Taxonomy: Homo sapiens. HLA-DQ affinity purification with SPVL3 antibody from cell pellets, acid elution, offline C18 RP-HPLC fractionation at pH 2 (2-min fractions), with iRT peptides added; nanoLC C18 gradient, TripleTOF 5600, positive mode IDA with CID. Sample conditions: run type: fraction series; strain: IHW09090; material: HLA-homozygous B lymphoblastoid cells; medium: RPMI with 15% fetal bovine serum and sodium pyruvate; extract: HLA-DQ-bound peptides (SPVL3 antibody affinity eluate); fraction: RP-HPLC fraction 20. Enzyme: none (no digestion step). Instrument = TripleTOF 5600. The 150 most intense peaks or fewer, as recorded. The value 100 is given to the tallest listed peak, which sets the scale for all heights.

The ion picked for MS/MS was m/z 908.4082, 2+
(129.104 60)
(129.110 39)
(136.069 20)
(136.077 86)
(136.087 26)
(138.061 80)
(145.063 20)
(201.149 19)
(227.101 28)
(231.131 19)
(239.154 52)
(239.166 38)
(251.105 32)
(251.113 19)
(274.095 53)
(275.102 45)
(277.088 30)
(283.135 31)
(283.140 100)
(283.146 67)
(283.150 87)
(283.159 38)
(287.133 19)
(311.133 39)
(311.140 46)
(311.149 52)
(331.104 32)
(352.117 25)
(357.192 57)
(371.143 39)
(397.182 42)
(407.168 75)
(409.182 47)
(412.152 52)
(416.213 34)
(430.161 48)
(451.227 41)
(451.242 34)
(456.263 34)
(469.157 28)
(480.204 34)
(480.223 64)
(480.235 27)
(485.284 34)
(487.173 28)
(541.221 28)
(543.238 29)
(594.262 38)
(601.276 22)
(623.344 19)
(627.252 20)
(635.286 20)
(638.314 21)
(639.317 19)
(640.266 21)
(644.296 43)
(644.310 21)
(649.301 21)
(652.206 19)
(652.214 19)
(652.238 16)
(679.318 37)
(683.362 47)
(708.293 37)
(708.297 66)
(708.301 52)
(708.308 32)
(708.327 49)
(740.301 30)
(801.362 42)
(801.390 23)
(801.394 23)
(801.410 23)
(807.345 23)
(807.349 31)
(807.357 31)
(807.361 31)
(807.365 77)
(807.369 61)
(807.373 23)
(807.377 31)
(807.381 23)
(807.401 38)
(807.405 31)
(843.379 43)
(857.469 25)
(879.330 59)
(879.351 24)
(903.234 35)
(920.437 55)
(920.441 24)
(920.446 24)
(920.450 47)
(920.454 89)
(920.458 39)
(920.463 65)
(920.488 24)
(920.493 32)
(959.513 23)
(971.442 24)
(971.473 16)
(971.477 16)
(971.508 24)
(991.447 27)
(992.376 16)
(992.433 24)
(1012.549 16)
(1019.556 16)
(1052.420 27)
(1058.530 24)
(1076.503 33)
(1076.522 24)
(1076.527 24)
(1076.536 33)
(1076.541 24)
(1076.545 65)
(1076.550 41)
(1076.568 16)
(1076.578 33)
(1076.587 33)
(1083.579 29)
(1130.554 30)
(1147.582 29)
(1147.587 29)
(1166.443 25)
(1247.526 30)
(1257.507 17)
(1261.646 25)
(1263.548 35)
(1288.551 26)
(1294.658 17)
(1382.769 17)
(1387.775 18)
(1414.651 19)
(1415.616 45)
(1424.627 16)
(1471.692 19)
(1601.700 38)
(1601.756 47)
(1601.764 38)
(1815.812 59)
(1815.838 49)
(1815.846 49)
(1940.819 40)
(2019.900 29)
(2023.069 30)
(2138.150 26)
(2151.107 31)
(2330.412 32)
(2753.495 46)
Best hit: YFEDNAGVIVNNKGEM(ox) (prob. 90%)
Theoretical neutral mass: 1814.8145 Da; Error: -7.0 ppm; Matched intensity: 18%; Taxon: Homo sapiens; Neutral mass: 1814.802 Da; Residues the ladder does not order: Y1-F2, E3-N5, G7-V8, G14-M16
Matched peaks:
* 136.077 = immonium Y
* 277.088 = y2-H2O
* 283.146 = a2
* 311.140 = b2
* 352.117 = y3
* 416.213 = y4-CH4SO
* 480.204 = y4
* 594.262 = y5
* 644.296 = y6-CH4SO
* 652.214 = b5-NH3
* 708.297 = y6
* 740.301 = b6
* 807.365 = y7
* 879.351 = b8-NH3
* 920.450 = y8
* 991.447 = b9-H2O
* 992.433 = b9-NH3
* 1058.530 = y10-H2O
* 1076.536 = y10
* 1083.579 = y11-CH4SO
* 1130.554 = y11-NH3
* 1147.582 = y11
* 1815.812 = parent